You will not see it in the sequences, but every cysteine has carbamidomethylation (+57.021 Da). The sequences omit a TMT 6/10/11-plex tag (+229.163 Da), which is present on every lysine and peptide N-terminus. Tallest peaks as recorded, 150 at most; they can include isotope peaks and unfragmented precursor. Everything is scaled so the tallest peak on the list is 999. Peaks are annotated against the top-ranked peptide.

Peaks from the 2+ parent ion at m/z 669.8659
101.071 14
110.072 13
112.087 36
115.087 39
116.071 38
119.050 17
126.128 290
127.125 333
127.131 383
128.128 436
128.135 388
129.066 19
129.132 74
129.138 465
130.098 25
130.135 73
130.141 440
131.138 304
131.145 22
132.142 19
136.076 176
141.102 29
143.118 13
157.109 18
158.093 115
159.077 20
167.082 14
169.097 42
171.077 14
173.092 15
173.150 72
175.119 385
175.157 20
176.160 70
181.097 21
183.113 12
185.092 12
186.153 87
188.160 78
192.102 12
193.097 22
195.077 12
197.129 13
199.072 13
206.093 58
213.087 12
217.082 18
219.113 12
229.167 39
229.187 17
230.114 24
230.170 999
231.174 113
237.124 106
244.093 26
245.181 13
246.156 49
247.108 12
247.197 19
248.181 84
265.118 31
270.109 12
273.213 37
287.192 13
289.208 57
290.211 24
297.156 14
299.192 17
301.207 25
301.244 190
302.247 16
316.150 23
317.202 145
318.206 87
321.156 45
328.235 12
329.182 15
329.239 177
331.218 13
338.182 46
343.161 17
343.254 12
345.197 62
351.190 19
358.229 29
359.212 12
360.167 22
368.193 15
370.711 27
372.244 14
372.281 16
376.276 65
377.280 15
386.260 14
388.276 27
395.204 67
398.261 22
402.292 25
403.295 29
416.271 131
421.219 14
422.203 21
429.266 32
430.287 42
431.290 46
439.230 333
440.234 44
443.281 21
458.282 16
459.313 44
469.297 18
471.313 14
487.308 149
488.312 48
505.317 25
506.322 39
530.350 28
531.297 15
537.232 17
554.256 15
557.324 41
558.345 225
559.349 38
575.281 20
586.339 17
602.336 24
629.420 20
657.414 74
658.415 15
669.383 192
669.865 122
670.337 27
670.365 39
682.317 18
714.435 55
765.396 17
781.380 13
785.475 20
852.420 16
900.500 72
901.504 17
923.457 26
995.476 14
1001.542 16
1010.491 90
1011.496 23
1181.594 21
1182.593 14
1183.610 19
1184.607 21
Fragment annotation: 101.071 is internal GA-28; 112.087 is imm(R-17); 126.128 is reporter; 127.125 is reporter; 127.131 is reporter; 128.128 is reporter; 128.135 is reporter; 129.066 is internal GA; 129.132 is reporter; 129.138 is reporter; 130.135 is reporter; 130.141 is reporter; 131.138 is reporter; 131.145 is reporter; 132.142 is reporter iso1; 136.076 is imm(Y); 157.109 is y1-18; 158.093 is y1-17; 159.077 is internal SA; 175.119 is y1; 199.072 is internal DT-18; 217.082 is internal DT; 230.114 is internal SAA; 230.170 is whole tag; 231.174 is whole tag iso1; 237.124 is internal TY-28; 244.093 is internal GAD; 247.108 is internal TY-18; 265.118 is internal TY; 301.244 is a1; 302.247 is a1 iso1; 321.156 is y2-17; 329.182 is internal SAAV; 329.239 is b1; 338.182 is y2; 343.161 is internal VGAD; 388.276 is a2; 398.261 is b2-18; 416.271 is b2; 421.219 is y3-18; 422.203 is y3-17; 439.230 is y3; 440.234 is y3 iso1; 459.313 is a3; 469.297 is b3-18; 487.308 is b3; 488.312 is b3 iso1; 530.350 is a4; 537.232 is y4-17; 554.256 is y4; 558.345 is b4; 559.349 is b4 iso1; 629.420 is a5; 657.414 is b5; 658.415 is b5 iso1; 669.865 is precursor(2+); 670.365 is precursor(2+) iso1; 682.317 is y6; 714.435 is b6; 781.380 is y7; 785.475 is b7; 852.420 is y8; 900.500 is b8; 901.504 is b8 iso1; 923.457 is y9; 1001.542 is b9; 1010.491 is y10; 1011.496 is y10 iso1
Best candidate: VSAAVGADTYR
Confidence in the match: 0.99
Next best: none in contention
Modifications: only the fixed ones
Chemical formula: C55[13C]4H96N15[15N]O19
Calculated monoisotopic mass: 1337.7142 Da
Precursor error: +2.3 ppm
Explained intensity: 75%
Backbone bonds with an ion: 10 of 10
Precursor neutral mass: 1337.717 Da

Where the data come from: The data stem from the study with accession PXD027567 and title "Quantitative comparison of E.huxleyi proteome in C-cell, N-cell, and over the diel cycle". The specimen is from Emiliania huxleyi. Digestion of the proteins employed trypsin. The spectra come from Q Exactive HF, and fragmentation was by HCD.